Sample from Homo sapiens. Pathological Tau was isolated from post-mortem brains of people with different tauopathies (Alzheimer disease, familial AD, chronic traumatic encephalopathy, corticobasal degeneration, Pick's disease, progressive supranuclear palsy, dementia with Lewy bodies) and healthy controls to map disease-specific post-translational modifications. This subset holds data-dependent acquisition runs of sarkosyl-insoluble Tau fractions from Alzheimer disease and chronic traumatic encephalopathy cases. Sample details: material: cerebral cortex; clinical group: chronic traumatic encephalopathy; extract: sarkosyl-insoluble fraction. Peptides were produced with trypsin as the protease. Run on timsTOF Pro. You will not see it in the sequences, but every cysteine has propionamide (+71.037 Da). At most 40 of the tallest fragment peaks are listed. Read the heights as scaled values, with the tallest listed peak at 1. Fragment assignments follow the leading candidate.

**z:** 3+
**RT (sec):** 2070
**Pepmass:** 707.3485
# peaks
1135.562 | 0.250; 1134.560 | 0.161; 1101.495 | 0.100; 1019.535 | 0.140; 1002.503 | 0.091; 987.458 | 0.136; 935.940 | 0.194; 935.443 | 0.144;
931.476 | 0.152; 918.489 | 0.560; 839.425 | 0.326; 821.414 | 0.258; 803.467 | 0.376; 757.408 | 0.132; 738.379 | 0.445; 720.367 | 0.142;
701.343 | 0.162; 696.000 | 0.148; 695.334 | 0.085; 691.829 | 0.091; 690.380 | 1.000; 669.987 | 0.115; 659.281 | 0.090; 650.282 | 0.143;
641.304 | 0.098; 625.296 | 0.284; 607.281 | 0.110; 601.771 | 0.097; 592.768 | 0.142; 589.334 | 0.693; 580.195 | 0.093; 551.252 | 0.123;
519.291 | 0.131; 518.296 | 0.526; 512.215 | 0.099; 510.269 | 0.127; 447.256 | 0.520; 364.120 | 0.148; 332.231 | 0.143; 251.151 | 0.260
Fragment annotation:
mz,ion
332.231,y3
447.256,y4
518.296,y5
589.334,y6
690.380,y7
803.467,y8
918.489,y9
1019.535,y10
1134.560,y11
641.304,y12²⁺
691.829,y13²⁺
935.443,y18²⁺
251.151,b2
510.269,b5
625.296,b6
738.379,b7
839.425,b8
1101.495,b10
551.252,b10²⁺
601.771,b11²⁺
659.281,b12²⁺
987.458,b19²⁺
1002.503,y10-NH3
607.281,b6-H2O
720.367,b7-H2O
821.414,b8-H2O
592.768,b11-H2O²⁺
650.282,b12-H2O²⁺
701.343,prec-H2O³⁺
364.120,internal TM(+15.99)D
935.940,y18²⁺ isotope
Candidate: LHTTGDLTM(+15.99)DTDLTAAN(+0.98)GKK - moderate
Precursor neutral mass: 2119.024 Da